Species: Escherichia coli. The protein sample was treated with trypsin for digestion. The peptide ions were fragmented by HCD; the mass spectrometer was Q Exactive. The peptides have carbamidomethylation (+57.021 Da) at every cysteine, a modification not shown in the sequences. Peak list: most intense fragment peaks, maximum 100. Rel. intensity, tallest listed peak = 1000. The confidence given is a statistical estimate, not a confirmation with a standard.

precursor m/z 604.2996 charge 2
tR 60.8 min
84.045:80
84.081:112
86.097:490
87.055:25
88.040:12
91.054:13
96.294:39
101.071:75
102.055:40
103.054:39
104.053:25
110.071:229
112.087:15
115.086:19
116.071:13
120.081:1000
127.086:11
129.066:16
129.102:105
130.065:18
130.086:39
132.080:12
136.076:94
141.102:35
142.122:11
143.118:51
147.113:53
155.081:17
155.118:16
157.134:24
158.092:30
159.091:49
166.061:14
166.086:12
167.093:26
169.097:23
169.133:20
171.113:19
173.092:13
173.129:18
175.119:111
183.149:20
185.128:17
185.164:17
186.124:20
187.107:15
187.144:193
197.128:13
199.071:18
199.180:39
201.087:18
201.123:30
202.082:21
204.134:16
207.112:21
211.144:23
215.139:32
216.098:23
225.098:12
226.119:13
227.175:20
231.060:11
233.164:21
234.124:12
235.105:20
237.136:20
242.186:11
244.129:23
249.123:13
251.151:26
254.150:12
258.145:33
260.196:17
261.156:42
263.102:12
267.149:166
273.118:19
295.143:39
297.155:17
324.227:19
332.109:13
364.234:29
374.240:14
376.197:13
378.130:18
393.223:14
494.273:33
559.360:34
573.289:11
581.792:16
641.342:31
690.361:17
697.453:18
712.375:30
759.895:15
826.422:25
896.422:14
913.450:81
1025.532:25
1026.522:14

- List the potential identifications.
  FFSNAFTFAR
Posterior probability: 99%
Next best: none in contention

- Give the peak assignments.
  87.055 immonium N; 112.087 immonium R-NH3; 120.081 immonium F; 158.092 y1-NH3; 175.119 y1; 267.149 a2; 273.118 int(SNA); 295.143 b2; 376.197 y3-NH3; 393.223 y3; 494.273 y4; 641.342 y5; 712.375 y6; 826.422 y7; 896.422 y8-NH3; 913.450 y8

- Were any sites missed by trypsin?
  No missed sites.

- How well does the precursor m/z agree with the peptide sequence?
  Referenced to the computed m/z of 604.2984, the error is +2.0 ppm.